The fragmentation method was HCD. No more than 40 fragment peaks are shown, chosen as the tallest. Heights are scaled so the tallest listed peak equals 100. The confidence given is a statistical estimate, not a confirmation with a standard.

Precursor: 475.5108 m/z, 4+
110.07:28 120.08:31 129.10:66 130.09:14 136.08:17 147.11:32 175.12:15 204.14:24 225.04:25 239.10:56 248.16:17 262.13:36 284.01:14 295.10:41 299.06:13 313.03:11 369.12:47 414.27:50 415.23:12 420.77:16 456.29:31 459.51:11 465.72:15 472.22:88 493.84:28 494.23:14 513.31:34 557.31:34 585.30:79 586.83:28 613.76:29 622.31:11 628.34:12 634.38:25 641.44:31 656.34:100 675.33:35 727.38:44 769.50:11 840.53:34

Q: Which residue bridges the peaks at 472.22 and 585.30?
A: The residue matching the gap of 113.08 is leucine or isoleucine (L/I), residue mass 113.08.

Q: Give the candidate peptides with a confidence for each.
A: DREALAAM[+15.9949]NAAQVKPLGK (99%)

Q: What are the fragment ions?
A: 129.10 y1-H2O | 130.09 y1-NH3 | 147.11 y1 | 204.14 y2 | 414.27 y4 | 415.23 y12+++ | 420.77 y8++ | 456.29 y9++ | 459.51 prec-CH4SO++++ | 472.22 b4 | 513.31 y10++ | 557.31 a5 | 585.30 b5 | 586.83 y11++ | 641.44 y6 | 656.34 b6 | 727.38 b7 | 769.50 y7 | 840.53 y8

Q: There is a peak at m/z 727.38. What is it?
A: At m/z 727.38 the ion is b7, which denotes the first 7 residues (DREALAA), charge 1+.

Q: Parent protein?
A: Treacle protein (TCOF1, Q13428), residues 485 to 502.

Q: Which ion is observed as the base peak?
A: It is b6 at m/z 656.34: the first 6 residues (DREALA), charge 1+.

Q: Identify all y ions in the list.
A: y1, y2, y4, y6, y7, y8, y9, y10, y11 and y12.